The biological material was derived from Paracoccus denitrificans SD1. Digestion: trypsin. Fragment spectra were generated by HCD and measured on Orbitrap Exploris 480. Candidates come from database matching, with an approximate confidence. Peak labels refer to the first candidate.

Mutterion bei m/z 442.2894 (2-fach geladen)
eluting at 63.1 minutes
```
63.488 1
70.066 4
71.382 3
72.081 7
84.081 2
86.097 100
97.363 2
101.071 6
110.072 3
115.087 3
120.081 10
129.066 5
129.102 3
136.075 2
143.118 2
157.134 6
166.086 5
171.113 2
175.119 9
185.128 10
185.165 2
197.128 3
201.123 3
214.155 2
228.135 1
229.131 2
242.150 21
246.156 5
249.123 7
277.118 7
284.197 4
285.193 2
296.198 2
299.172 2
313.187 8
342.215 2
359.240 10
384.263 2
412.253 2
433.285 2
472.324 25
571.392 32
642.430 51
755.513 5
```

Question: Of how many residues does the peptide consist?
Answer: The peptide is 9 residues long.

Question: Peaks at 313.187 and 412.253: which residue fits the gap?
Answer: Gap of 99.066 observed, consistent with residue mass 99.068 for valine (V).

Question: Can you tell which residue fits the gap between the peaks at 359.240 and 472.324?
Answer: Measured gap 113.084 versus residue mass 113.084: a match to leucine or isoleucine (L/I).

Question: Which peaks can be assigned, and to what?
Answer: {"imm V": 72.081, "imm L/I": 86.097, "a2": 101.071, "b2": 129.066, "AV-CO internal": 143.118, "AI-CO internal": 157.134, "AV internal": 171.113, "y1": 175.119, "AI internal": 185.128, "a3": 214.155, "y2-NH3": 229.131, "b3": 242.150, "y2": 246.156, "IAV internal": 284.197, "a4": 285.193, "b4": 313.187, "y3-NH3": 342.215, "y3": 359.240, "a5": 384.263, "b5": 412.253, "p-H2O++": 433.285, "y4": 472.324, "y5": 571.392, "y6": 642.430, "y7": 755.513}

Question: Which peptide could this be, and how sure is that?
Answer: GAIAVLLAR [99%]

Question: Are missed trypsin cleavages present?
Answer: No site was missed.

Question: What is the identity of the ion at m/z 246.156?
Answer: The annotation at m/z 246.156 is y2, which stands for the last 2 residues (AR), charge 1+.